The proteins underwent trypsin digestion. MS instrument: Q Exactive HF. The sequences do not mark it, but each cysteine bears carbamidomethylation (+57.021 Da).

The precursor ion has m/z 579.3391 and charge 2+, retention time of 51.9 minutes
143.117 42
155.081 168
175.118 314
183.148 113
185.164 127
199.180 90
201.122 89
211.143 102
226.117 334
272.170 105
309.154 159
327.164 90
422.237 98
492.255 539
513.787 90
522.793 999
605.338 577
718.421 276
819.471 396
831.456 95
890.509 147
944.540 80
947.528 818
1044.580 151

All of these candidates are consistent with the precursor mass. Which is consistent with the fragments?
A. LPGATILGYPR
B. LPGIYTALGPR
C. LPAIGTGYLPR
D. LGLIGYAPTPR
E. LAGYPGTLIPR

It's A: LPGATILGYPR. Series b and y, matched ions: 11 for A, 7 for B, 7 for C, 4 for D and 4 for E.

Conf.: secure
Ions assigned: [(155.081, "int. PG"), (175.118, "y1"), (183.148, "a2"), (211.143, "b2"), (226.117, "int. PGA"), (272.170, "y2"), (327.164, "int. PGAT"), (422.237, "b5-H2O"), (492.255, "y4"), (513.787, "y10-H2O^2+"), (522.793, "y10^2+"), (605.338, "y5"), (718.421, "y6"), (819.471, "y7"), (890.509, "y8"), (947.528, "y9"), (1044.580, "y10")]